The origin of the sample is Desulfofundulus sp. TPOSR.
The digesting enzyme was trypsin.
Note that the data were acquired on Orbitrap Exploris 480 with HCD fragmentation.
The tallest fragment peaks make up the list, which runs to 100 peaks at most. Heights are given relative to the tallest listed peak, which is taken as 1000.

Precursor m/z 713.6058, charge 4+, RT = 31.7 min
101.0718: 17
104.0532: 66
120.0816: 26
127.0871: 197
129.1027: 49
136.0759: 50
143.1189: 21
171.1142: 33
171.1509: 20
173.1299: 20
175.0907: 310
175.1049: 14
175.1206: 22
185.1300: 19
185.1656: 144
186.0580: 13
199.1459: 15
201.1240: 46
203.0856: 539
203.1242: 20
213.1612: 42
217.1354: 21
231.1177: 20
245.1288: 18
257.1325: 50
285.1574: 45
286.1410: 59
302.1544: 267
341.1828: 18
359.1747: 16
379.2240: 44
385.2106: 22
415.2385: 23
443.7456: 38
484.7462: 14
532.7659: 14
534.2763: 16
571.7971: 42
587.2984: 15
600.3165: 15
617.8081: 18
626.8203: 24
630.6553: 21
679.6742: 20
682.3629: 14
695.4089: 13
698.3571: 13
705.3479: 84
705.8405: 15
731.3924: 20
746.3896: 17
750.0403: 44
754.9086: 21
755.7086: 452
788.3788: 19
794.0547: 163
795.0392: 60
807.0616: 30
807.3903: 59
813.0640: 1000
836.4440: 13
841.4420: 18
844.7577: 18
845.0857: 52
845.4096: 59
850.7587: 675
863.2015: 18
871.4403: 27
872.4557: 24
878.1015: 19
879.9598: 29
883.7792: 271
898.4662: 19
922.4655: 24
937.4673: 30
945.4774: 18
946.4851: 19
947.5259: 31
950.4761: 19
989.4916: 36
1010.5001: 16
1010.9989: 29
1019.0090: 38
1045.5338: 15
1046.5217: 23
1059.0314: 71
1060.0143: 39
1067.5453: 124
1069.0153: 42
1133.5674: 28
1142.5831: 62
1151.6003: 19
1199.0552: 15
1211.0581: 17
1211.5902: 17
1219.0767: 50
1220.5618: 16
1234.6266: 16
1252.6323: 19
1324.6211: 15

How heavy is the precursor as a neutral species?
The neutral mass is 2850.394 Da, from (m/z − 1.00728) × 4.

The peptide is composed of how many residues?
Length: 25 residues.

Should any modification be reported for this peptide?
No, none.

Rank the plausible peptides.
  AMVIGDMPFMSYHISREEALRNAGR	99%

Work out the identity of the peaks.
{"813.0640": "y21 3+", "850.7587": "y22 3+", "203.0856": "b2", "755.7086": "y19 3+", "175.0907": "a2", "883.7792": "y23 3+", "302.1544": "b3", "794.0547": "y20 3+", "185.1656": "internal VI-CO", "1067.5453": "y18 2+", "1059.0314": "y18-NH3 2+", "104.0532": "immonium M", "286.1410": "internal IGD", "1219.0767": "y21 2+", "136.0759": "immonium Y", "201.1240": "internal IS", "379.2240": "y7 2+", "213.1612": "internal VI", "1019.0090": "y17 2+", "443.7456": "y8 2+", "171.1142": "internal IG", "1010.9989": "y17-NH3 2+ 13C", "879.9598": "y15 2+", "871.4403": "y15-NH3 2+", "120.0816": "immonium F", "415.2385": "b4", "385.2106": "internal VIGD", "175.1206": "y1", "217.1354": "internal PF-CO", "630.6553": "y16 3+", "754.9086": "y13 2+", "143.1189": "internal IG-CO", "173.1299": "internal IS-CO", "231.1177": "internal MV", "203.1242": "internal MV-CO", "679.6742": "y17 3+", "185.1300": "internal AL", "945.4774": "y16 2+", "245.1288": "internal PF", "746.3896": "y13-NH3 2+", "1010.5001": "y17-NH3 2+", "836.4440": "y14 2+"}